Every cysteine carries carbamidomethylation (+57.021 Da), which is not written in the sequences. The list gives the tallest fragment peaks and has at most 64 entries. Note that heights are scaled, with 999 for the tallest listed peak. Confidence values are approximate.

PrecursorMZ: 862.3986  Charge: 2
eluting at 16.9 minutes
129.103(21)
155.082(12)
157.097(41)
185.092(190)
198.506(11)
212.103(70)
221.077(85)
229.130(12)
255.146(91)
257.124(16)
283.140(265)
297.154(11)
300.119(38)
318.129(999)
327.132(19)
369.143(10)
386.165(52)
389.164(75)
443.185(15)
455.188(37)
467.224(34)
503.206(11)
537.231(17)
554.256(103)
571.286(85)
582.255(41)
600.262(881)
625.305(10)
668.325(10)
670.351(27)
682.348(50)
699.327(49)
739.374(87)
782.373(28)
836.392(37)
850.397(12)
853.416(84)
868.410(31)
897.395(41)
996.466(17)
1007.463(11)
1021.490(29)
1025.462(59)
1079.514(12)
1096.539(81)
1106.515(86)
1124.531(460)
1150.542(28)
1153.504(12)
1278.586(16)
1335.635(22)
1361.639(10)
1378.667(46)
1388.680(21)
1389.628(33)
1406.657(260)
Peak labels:
| m/z | ion |
|---|---|
| 221.08 | y2 |
| 318.13 | y3 |
| 389.16 | y4 |
| 503.21 | y6 |
| 600.26 | y7 |
| 699.33 | y8 |
| 1153.50 | y12 |
| 257.12 | b3 |
| 386.17 | b4 |
| 443.19 | b5 |
| 571.29 | b6 |
| 668.33 | b7 |
| 782.37 | b8 |
| 897.40 | b9 |
| 1025.46 | b10 |
| 1124.53 | b11 |
| 1278.59 | b13 |
| 1335.64 | b14 |
| 1406.66 | b15 |
| 300.12 | y3-18 |
| 582.26 | y7-18 |
| 369.14 | b4-17 |
| 554.26 | b6-17 |
| 1007.46 | b10-18 |
| 1106.52 | b11-18 |
| 1388.68 | b15-18 |
| 1389.63 | b15-17 |
| 229.13 | a3 |
| 1096.54 | a11 |
| 1378.67 | a15 |
| 155.08 | internal PG |
| 157.10 | internal PS-28 |
| 185.09 | internal PS |
| 212.10 | internal PN |
| 283.14 | internal PGGA |
| 455.19 | internal PNDQ |
| 467.22 | internal PGGAPS |
Sequence: AGQEGKPNDQVPGGAPSD (very high, 99%)
Modifications: none; Molecular formula: C70H110N22O29; Monoisotopic mass: 1722.7809 Da; Intensity explained: 88%; Protein: RRM domain-containing protein (SMACR_00702, A0A8S8ZWS9); Organism: Sordaria macrospora; Order not fixed by the main ion series: A1-Q3, S17-D18

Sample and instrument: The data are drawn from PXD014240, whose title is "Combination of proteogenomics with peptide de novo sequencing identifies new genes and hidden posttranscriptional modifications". The sample analysed here came from Sordaria macrospora. Sample conditions: strain: R19027 (wild type); genotype: wild type; genome: PRJNA391581; material: mycelium; time: 7 days; medium: BMM liquid medium; method: trypsin digestion, pH 8. Proteins were subjected to digestion with trypsin.